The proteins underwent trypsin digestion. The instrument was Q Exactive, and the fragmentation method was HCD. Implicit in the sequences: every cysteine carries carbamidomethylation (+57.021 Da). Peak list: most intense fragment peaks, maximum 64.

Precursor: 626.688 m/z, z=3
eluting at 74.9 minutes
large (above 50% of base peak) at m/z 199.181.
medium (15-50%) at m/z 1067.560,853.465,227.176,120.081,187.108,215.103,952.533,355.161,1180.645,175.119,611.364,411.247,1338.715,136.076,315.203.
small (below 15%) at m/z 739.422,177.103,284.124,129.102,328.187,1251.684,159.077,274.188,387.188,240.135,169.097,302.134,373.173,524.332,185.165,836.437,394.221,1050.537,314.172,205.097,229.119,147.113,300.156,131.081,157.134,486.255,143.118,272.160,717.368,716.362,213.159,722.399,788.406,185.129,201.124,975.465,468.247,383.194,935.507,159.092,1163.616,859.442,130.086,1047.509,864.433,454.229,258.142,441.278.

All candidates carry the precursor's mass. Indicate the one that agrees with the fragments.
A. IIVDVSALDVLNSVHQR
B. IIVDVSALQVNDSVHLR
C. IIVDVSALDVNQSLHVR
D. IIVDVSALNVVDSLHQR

C: IIVDVSALDVNQSLHVR. Matching b and y ions: 9 for A, 9 for B, 13 for C and 7 for D.

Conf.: 99%
Ions assigned: int SA-CO 131.081, int AL-CO 157.134, int SA 159.077, int VS-H2O 169.097, y1+ 175.119, int AL 185.129, int IV-CO 185.165, int VS 187.108, a2+ 199.181, int SL 201.124, int IV 213.159, int VD 215.103, b2+ 227.176, int LD 229.119, int SAL 272.160, y2+ 274.188, int DVS-H2O 284.124, int ALD 300.156, int DVS 302.134, int VDV 314.172, int IVD 328.187, int DVSA 373.173, int SALD 387.188, y3-NH3+ 394.221, y3+ 411.247, y4+ 524.332, y5+ 611.364, y6-NH3+ 722.399, y6+ 739.422, y7-NH3+ 836.437, y7+ 853.465, y8-NH3+ 935.507, y8+ 952.533, y9-NH3+ 1050.537, y9+ 1067.560, y10-NH3+ 1163.616, y10+ 1180.645, y11+ 1251.684, y12+ 1338.715